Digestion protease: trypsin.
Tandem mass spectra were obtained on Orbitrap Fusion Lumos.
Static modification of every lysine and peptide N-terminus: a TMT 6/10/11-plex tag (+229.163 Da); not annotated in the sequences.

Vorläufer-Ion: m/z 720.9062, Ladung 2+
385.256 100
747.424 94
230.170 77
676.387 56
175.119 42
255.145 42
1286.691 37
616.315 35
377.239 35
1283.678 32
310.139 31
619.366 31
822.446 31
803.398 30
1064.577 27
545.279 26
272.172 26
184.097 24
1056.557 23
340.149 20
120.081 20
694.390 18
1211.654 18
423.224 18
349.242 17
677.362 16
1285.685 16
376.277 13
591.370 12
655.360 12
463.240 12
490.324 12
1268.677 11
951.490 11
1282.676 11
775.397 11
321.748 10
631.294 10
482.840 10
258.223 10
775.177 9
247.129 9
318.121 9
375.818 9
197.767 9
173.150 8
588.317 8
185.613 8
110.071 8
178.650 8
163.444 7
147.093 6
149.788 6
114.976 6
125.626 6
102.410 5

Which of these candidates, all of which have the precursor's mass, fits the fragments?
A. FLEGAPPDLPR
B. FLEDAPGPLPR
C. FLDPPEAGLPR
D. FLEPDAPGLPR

FLEGAPPDLPR, labeled A. Series b and y, matched ions: 13 for A, 10 for B, 8 for C and 10 for D.

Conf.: confident
Identified fragments: 175.119 [y1], 272.172 [y2], 385.256 [y3], 694.390 [y6], 822.446 [y8], 951.490 [y9], 1064.577 [y10], 377.239 [b1], 490.324 [b2], 619.366 [b3], 676.387 [b4], 747.424 [b5], 1056.557 [b8], 255.145 [y2-NH3], 677.362 [y6-NH3], 349.242 [a1], 591.370 [a3], 310.139 [internal-PPD], 423.224 [internal-PPDL], 120.081 [immonium F], 230.170 [intact tag]